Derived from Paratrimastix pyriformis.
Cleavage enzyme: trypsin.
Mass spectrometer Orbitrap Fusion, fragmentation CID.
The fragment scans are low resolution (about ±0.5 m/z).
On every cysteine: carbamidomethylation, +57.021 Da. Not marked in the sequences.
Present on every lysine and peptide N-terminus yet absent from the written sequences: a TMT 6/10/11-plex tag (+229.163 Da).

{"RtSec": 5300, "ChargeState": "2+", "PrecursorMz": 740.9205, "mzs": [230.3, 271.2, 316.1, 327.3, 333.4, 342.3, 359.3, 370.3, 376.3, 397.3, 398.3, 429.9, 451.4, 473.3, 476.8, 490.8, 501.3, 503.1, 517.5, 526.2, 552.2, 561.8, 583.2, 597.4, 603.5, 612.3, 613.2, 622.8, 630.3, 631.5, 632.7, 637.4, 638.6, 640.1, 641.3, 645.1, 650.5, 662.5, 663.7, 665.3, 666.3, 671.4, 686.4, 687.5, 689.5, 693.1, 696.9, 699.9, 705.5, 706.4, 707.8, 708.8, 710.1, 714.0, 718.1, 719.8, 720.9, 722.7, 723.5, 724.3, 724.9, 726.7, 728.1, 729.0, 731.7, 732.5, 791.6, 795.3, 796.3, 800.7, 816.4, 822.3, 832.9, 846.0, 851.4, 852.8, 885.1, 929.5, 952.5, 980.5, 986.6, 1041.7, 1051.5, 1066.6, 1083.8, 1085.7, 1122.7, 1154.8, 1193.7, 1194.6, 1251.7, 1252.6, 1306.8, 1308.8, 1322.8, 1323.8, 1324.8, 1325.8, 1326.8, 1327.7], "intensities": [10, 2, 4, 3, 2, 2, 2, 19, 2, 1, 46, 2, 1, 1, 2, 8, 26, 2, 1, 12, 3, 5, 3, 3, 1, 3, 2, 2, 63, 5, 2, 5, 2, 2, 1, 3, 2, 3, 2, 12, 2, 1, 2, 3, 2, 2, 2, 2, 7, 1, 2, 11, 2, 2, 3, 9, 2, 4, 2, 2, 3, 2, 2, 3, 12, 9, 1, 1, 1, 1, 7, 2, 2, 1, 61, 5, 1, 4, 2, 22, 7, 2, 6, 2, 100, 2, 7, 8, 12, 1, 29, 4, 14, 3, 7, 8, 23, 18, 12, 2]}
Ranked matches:
1. PAPGLADEAAAIR - secure, 99%
Chemical formula: C62[13C]4H110N17[15N]O20
Monoisotopic mass: 1479.8248 Da
Bonds covered: 11 of 12
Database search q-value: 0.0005
Taxon: Paratrimastix pyriformis
Precursor neutral mass: 1479.826 Da
Residues whose order the peaks leave open: A6-D7
Labelled peaks:
y3: 359.3
y5: 501.3
y6: 630.3
y8: 816.4
y9: 929.5
y10: 986.6
y11: 1083.8
y12: 1154.8
b1: 327.3
b2: 398.3
b5: 665.3
b7: 851.4
b8: 980.5
b9: 1051.5
b10: 1122.7
b11: 1193.7
b12: 1306.8
y3-17: 342.3
y6-18: 612.3
a2: 370.3
a5: 637.4
parent-18^2+: 731.7
y6 iso1: 631.5
b5 iso1: 666.3
b11 iso1: 1194.6